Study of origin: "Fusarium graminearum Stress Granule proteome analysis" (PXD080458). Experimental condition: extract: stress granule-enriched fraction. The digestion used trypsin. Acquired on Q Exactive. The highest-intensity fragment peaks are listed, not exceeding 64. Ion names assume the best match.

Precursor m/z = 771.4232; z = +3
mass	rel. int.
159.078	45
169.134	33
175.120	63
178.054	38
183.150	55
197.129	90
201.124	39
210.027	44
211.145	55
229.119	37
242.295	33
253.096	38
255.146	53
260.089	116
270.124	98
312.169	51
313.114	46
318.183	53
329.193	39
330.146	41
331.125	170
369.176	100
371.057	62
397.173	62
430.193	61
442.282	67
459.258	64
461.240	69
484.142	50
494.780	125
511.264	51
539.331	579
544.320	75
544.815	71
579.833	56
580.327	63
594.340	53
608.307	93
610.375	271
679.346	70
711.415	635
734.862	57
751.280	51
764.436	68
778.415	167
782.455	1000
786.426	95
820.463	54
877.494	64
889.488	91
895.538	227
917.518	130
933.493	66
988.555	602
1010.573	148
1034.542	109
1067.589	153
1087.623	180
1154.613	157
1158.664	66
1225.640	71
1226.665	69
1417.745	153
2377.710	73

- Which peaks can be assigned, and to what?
  y(8) = 782.455 | y(7) = 711.415 | b(9) = 988.555 | y(5) = 539.331 | y(6) = 610.375 | y(9) = 895.538 | b(10) = 1087.623 | int(ASGD) = 331.125 | y(12) = 1154.613 | y(11) = 1067.589 | b(14) = 1417.745 | y(10) = 1010.573 | b(8) = 917.518 | int(SGD) = 260.089 | int(PSYLF) = 608.307 | b(2) = 197.129 | int(PSYLFA) = 679.346 | int(IPSY) = 461.240 | y(8)-H2O = 764.436 | y(4) = 442.282 | b(11) = 1158.664 | y(1) = 175.120 | int(PI) = 211.145 | int(PI-CO) = 183.150 | y(2)-NH3 = 255.146 | int(FAV) = 318.183 | y(3)-NH3 = 312.169 | int(AS) = 159.078 | y(3) = 329.193 | int(DI-CO) = 201.124 | int(DI) = 229.119 | a(2) = 169.134

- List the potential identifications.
  1) VPIPSYLFAVASGDIATAPIGPR	98%

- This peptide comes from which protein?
  Leukotriene A(4) hydrolase (FUG_LOCUS35111, A0A2H3FTH7, Gibberella zeae), residues 227 to 249.

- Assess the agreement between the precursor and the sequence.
  The calculated m/z is 771.4265, so the error is -4.3 ppm.

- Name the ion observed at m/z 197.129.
  The ion b(2) gives the peak at m/z 197.129; it corresponds to the first 2 residues (VP), charge 1+.

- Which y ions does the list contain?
  y1, y3, y4, y5, y6, y7, y8, y9, y10, y11 and y12.